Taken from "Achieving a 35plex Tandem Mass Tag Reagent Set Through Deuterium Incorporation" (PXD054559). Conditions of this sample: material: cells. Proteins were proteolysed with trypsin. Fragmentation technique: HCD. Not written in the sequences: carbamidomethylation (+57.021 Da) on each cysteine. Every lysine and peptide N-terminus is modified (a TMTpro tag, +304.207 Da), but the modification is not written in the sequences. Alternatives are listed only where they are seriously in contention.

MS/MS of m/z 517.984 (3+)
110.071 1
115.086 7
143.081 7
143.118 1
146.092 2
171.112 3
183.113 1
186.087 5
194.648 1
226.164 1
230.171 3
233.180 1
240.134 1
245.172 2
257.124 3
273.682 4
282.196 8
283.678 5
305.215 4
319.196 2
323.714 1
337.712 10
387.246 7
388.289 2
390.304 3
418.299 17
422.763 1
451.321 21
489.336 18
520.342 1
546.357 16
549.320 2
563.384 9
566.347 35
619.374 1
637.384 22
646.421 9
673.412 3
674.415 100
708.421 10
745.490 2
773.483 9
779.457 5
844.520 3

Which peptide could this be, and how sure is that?
IAGQVAAAN[Deamidated]K
Reliability: 99%
Other contenders: -

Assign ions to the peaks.
451.32 y1, 226.16 y1++, 566.35 y2, 283.68 y2++, 637.38 y3, 319.20 y3++, 708.42 y4, 779.46 y5, 418.30 b1, 489.34 b2, 546.36 b3, 674.42 b4, 773.48 b5, 844.52 b6, 549.32 y2-NH3, 619.37 y3-H2O, 390.30 a1, 646.42 a4, 745.49 a5, 115.09 internal AA-CO, 143.08 internal AA, 143.12 internal VA-CO, 171.11 internal VA, 186.09 internal GQ, 257.12 internal AGQ, 305.22 cleaved tag

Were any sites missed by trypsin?
No.

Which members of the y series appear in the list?
y1, y2, y3, y4 and y5.

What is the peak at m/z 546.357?
The annotation at m/z 546.357 is b3, which stands for the first 3 residues (IAG), charge 1+.

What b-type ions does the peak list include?
b1, b2, b3, b4, b5 and b6.